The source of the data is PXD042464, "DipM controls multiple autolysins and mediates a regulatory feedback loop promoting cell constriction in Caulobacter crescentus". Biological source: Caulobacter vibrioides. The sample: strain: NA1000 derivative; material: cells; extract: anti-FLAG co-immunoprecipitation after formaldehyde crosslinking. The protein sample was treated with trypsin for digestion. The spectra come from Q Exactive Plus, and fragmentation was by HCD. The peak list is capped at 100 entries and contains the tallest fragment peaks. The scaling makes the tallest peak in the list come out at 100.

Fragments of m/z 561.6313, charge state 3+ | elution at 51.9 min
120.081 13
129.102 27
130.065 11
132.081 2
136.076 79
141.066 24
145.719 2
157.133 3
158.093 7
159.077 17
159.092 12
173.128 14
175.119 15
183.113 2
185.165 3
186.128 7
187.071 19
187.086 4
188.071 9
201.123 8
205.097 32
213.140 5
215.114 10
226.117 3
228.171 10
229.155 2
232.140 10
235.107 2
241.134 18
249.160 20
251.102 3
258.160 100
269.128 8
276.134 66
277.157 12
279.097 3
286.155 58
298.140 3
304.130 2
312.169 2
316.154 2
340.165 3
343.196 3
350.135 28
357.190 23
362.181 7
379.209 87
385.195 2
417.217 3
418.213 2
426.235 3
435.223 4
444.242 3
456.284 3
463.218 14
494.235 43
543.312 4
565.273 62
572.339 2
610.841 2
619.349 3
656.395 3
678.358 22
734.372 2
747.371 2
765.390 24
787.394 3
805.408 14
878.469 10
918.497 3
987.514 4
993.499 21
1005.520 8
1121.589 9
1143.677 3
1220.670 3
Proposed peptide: ADYIVKDISLADFGR (99%)
Molecular formula: C76H119N19O24
Error: +2.7 ppm
Matched intensity: 60%
Bonds covered: 13 of 14
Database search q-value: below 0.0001
Explained peaks: 175.12 is y1, 232.14 is y2, 379.21 is y3, 494.24 is y4, 565.27 is y5, 678.36 is y6, 765.39 is y7, 878.47 is y8, 993.50 is y9, 1121.59 is y10, 1220.67 is y11, 610.84 is y11++, 187.07 is b2, 350.14 is b3, 463.22 is b4, 805.41 is b7, 918.50 is b8, 1005.52 is b9, 158.09 is y1-NH3, 215.11 is y2-NH3, 362.18 is y3-NH3, 747.37 is y7-H2O, 787.39 is b7-H2O, 987.51 is b9-H2O, 159.08 is a2, 435.22 is a4, 173.13 is internal-IS-CO, 183.11 is internal-IS-H2O, 201.12 is internal-IS, 205.10 is internal-FG, 228.17 is internal-VK, 249.16 is internal-YI-CO, 251.10 is internal-DY-CO, 277.16 is internal-YI, 279.10 is internal-DY, 343.20 is internal-VKD, 444.24 is internal-KDIS, 456.28 is internal-IVKD, 120.08 is imm F, 136.08 is imm Y